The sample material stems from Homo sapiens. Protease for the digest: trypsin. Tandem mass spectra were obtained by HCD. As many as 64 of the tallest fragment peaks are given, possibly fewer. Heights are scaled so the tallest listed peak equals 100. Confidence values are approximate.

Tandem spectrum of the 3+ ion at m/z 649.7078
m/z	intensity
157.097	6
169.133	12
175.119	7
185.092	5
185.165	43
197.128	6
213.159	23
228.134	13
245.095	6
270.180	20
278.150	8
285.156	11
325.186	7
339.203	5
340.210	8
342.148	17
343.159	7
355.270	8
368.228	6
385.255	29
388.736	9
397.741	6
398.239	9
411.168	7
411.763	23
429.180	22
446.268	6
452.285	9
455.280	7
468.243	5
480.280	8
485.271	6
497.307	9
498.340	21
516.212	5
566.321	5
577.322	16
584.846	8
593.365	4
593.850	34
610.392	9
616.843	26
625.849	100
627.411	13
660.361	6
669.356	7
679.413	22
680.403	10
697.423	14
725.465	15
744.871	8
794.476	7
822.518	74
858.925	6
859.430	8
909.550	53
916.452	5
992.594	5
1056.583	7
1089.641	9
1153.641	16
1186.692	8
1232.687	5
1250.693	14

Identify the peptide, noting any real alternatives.
LVGLNLSPPM(ox)SPVQLPLR
Estimated probability: 0.99

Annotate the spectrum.
* 175.12 = y_1
* 385.26 = y_3
* 498.34 = y_4
* 725.47 = y_6
* 822.52 = y_7
* 411.76 = y_7²⁺
* 909.55 = y_8
* 455.28 = y_8²⁺
* 1056.58 = y_9
* 1153.64 = y_10
* 577.32 = y_10²⁺
* 1250.69 = y_11
* 625.85 = y_11²⁺
* 213.16 = b_2
* 270.18 = b_3
* 497.31 = b_5
* 610.39 = b_6
* 697.42 = b_7
* 794.48 = b_8
* 368.23 = y_3-NH3
* 992.59 = y_9-CH4SO
* 1089.64 = y_10-CH4SO
* 1186.69 = y_11-CH4SO
* 1232.69 = y_11-H2O
* 593.85 = y_11-CH4SO²⁺
* 616.84 = y_11-H2O²⁺
* 660.36 = y_12-H2O²⁺
* 480.28 = b_5-NH3
* 593.37 = b_6-NH3
* 679.41 = b_7-H2O
* 680.40 = b_7-NH3
* 185.17 = a_2
* 157.10 = internal VG
* 169.13 = internal PV-CO
* 185.09 = internal SP
* 197.13 = internal PV
* 228.13 = internal LN
* 245.10 = internal PM(ox)
* 285.16 = internal GLN
* 325.19 = internal PVQ
* 339.20 = internal QLP
* 342.15 = internal PPM(ox)
* 398.24 = internal GLNL
* 429.18 = internal SPPM(ox)
* 452.29 = internal QLPL